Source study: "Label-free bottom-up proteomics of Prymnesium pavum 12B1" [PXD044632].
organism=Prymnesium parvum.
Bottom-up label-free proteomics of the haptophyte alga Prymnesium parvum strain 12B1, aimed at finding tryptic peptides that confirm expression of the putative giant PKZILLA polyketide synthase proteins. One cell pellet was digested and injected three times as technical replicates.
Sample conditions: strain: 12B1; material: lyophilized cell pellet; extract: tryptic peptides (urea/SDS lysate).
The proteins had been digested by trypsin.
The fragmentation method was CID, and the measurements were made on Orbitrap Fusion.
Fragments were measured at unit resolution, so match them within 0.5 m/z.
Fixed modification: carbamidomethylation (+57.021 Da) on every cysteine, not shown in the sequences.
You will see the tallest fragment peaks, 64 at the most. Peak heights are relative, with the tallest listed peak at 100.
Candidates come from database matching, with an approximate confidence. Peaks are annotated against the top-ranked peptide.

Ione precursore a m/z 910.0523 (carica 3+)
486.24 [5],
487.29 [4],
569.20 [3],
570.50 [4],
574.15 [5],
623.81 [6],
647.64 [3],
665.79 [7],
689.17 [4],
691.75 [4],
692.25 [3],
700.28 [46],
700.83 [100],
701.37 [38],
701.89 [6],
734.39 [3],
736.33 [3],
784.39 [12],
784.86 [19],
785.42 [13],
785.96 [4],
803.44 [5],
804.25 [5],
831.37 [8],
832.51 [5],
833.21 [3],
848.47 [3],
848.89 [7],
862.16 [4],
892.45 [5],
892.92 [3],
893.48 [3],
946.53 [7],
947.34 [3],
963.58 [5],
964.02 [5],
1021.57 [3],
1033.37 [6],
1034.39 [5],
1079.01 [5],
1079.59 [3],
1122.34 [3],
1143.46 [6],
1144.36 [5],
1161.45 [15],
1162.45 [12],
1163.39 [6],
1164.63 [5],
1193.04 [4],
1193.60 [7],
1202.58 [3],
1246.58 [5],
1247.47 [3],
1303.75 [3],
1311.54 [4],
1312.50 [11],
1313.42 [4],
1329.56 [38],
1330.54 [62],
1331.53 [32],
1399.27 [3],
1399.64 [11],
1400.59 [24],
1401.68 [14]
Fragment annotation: y4 at 486.24; y8 at 831.37; y9 +D at 946.53; y14 at 1399.64; y14 2+ at 700.28; y16 2+ +PA at 784.86; y17 2+ +Q at 848.47; b7 at 574.15; b8 +D at 689.17; b11 +DTK at 1033.37; b12 +Q at 1161.45; b14 +PA at 1329.56; b22 2+ at 1021.57; b12-H2O at 1143.46; b14-H2O at 1311.54; b14-NH3 at 1312.50; y8 isotope at 832.51; y9 isotope at 947.34; b12-H2O isotope at 1144.36; b12 isotope at 1162.45; b14-NH3 isotope at 1313.42
Top candidate: DGGDGGDDDTKQPAPGPSDDGSSNPLTR, probability 90%
Mods: none | Molecular formula: C107H166N34O50 | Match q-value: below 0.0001 | From protein: Peroxisomal membrane protein MPV17 (AB1Y20_000207, A0AB34K7J3) | Location: 71-98 | Protein's organism: Prymnesium parvum | Order not fixed by the main ion series: D1-D7, D9-K11, P13-A14, P15-D19, G21-S22, S23-N24, P25-R28